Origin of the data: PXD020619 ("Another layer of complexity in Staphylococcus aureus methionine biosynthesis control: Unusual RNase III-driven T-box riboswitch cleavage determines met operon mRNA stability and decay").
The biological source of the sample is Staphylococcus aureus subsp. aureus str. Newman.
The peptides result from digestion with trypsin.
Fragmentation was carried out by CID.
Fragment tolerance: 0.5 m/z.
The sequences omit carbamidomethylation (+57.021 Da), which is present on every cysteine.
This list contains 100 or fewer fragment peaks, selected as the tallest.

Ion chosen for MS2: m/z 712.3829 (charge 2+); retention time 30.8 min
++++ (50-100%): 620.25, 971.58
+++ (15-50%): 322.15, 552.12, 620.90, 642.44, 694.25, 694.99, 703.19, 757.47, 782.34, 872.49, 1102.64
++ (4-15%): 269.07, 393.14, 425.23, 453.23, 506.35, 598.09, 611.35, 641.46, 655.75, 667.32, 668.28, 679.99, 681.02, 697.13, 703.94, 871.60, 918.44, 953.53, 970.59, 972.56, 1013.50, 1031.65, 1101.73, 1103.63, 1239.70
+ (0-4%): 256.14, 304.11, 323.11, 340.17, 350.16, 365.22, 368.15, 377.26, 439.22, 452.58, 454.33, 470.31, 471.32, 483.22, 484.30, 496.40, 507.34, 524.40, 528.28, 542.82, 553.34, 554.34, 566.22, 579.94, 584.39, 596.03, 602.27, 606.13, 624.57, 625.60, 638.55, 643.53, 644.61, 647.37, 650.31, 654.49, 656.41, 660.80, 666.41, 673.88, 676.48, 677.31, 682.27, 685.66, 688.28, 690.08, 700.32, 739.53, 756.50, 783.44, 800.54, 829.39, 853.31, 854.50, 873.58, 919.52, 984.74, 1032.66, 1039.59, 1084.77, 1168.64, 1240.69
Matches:
1) LAHMVDDK(+8.01)LHAR(+10.01) (99%)
Modifications: a heavy SILAC label on K8 and a heavy SILAC label on R12 | Calculated monoisotopic mass: 1422.7521 Da | Organism: Staphylococcus aureus | Order not shown by the fragments: A2-H3, A11-R12
Interpreted peaks:
  256.14 y2
  393.14 y3
  506.35 y4
  642.44 y5
  757.47 y6
  872.49 y7
  971.58 y8
  1102.64 y9
  655.75 y11++
  322.15 b3
  453.23 b4
  667.32 b6
  782.34 b7
  918.44 b8
  1031.65 b9
  1168.64 b10
  854.50 y7-H2O
  953.53 y8-H2O
  304.11 b3-H2O
  1013.50 b9-H2O
  425.23 a4
  524.40 a5
  552.12 y9++ or b5
  611.35 y10-H2O++ or b11-H2O++
  620.25 y10++ or b11++
  703.19 parent-H2O++
  454.33 b4 iso1
  507.34 y4 iso1
  643.53 y5 iso1
  783.44 b7 iso1
  873.58 y7 iso1
  919.52 b8 iso1
  972.56 y8 iso1
  1032.66 b9 iso1
  1103.63 y9 iso1